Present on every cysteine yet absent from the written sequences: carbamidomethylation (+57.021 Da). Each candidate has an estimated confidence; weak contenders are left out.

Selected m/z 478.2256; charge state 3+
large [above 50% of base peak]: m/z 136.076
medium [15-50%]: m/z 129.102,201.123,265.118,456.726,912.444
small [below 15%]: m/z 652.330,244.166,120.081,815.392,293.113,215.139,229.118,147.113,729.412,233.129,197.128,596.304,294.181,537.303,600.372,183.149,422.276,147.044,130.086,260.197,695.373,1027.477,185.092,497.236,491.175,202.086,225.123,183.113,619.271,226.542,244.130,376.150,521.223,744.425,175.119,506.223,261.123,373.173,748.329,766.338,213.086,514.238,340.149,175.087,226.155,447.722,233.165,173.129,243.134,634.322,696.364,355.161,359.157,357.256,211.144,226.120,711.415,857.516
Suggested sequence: YEIDPYDDKFK, 99%
Mods: none
Theoretical neutral mass: 1431.6558 Da
Cleavages seen: 9 of 10
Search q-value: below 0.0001
Protein match: sucrose-phosphate synthase (Ferpe_0508, H9UAV3)
Taxon: Fervidobacterium pennivorans
Order not shown by the fragments: Y1-E2
Peak identities: imm F at 120.081, y1-H2O at 129.102, y1-NH3 at 130.086, imm Y at 136.076, y1 at 147.113, int(DP-CO) at 185.092, int(ID-CO) at 201.123, int(DP) at 213.086, int(EI-CO) at 215.139, int(EI-H2O) at 225.123, int(ID) at 229.118, int(PY-CO) at 233.129, int(EI) at 243.134, int(DK) at 244.130, int(PY) at 261.123, a2 at 265.118, b2 at 293.113, y2 at 294.181, int(DDK) at 359.157, int(DPY) at 376.150, y3 at 422.276, y7-H2O^2+ at 447.722, y7^2+ at 456.726, int(DPYD) at 491.175, int(DDKF) at 506.223, y8^2+ at 514.238, b4 at 521.223, y4 at 537.303, int(PYDDK) at 619.271, y5-H2O at 634.322, y5 at 652.330, int(PYDDKF) at 766.338, y6 at 815.392, y7 at 912.444, y8 at 1027.477

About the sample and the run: The sample is from Fervidobacterium pennivorans DSM 9078. Peptides were generated by digestion with trypsin. Recorded on Orbitrap Exploris 480.